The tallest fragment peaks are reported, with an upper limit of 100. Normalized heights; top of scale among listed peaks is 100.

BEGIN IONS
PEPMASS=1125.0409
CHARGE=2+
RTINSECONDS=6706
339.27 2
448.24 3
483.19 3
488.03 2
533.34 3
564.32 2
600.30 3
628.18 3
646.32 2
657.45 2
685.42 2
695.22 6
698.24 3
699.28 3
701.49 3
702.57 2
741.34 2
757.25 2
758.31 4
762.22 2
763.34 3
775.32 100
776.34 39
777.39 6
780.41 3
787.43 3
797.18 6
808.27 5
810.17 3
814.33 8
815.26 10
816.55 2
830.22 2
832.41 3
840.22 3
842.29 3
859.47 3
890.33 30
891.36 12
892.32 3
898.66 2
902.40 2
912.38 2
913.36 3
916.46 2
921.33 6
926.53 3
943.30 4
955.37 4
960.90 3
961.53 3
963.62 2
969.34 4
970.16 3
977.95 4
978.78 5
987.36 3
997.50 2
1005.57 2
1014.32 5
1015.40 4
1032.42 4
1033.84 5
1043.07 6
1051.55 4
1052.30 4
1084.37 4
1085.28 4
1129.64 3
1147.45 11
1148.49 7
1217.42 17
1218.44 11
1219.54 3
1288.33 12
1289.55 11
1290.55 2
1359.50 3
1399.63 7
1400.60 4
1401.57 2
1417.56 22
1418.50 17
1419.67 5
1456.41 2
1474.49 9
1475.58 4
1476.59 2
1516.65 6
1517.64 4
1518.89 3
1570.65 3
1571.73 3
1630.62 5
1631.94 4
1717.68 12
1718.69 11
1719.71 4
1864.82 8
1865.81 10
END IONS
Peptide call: IGTIFSNVEADPDDPNRIFE (almost certain)
Mass error: +1.1 ppm; Matched intensity: 63%; Taxon: Schizosaccharomyces pombe
Fragment ions:
- 564.32: y4
- 775.32: y6
- 890.33: y7
- 1217.42: y10
- 1288.33: y11
- 1417.56: y12
- 1516.65: y13
- 1630.62: y14
- 1717.68: y15
- 1864.82: y16
- 832.41: b8
- 961.53: b9
- 1032.42: b10
- 1147.45: b11
- 1359.50: b13
- 1474.49: b14
- 757.25: y6-H2O
- 758.31: y6-NH3
- 987.36: y8-H2O
- 1084.37: y9-H2O
- 814.33: b8-H2O
- 815.26: b8-NH3
- 776.34: y6 isotope
- 891.36: y7 isotope
- 1148.49: b11 isotope
- 1218.44: y10 isotope
- 1418.50: y12 isotope
- 1475.58: b14 isotope
- 1517.64: y13 isotope
- 1718.69: y15 isotope
- 1865.81: y16 isotope

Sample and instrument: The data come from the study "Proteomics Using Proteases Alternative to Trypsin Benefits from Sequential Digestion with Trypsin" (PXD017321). The sample analysed here came from Schizosaccharomyces pombe OY26. Sample conditions: strain: oy26; material: whole cell lysate; extract: in-gel digest with GluC. Proteins were cut into peptides with Glu-C. Precursors were fragmented using CID; instrument: LTQ Orbitrap Elite. Fragment masses are of low resolution, good to about 0.5 m/z.